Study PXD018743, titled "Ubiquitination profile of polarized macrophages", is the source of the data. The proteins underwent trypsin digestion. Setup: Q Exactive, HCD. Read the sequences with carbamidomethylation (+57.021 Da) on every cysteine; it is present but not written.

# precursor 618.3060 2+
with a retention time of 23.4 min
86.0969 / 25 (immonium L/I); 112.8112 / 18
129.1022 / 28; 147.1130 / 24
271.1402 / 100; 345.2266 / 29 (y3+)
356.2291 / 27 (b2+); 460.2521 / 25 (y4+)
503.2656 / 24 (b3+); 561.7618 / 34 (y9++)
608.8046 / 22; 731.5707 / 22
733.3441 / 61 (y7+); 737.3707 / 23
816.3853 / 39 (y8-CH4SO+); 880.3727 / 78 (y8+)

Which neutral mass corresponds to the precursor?
From (m/z − 1.00728) × 2 we get 1234.597 Da.

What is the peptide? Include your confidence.
LK[GG]M[Oxidation]SADDGIR
ID confidence: 99%
Runners-up: -

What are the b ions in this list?
b2 and b3.